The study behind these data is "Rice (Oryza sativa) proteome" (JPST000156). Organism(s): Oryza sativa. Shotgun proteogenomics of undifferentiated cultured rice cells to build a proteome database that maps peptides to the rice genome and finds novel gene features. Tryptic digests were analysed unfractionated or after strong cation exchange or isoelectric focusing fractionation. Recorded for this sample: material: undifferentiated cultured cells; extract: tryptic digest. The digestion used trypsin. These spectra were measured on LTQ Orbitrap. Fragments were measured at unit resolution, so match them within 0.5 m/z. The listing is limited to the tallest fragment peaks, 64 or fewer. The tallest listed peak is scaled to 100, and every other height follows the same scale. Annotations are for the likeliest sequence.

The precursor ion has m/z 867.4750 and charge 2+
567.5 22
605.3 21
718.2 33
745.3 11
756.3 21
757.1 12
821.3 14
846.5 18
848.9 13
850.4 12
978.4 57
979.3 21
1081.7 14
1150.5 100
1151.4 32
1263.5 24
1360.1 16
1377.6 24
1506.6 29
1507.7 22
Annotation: [(1150.5, "y10"), (978.4, "y8"), (718.2, "y6"), (1151.4, "y10 M+1"), (1506.6, "y13"), (1263.5, "y11"), (1377.6, "y12"), (1507.7, "y13 M+1"), (605.3, "y5"), (979.3, "y8 M+1"), (756.3, "b7"), (757.1, "b7 M+1")]
Assignment: KVENLGDLFITEISR
Confidence: very strong, 99%
Formula: C77H128N20O25
Mass error: -0.3 ppm
Cleavages seen: 7 of 14
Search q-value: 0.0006
Precursor neutral mass: 1732.935 Da
Residues the ladder does not order: K1-V2, G6-D7, L8-F9, T11-R15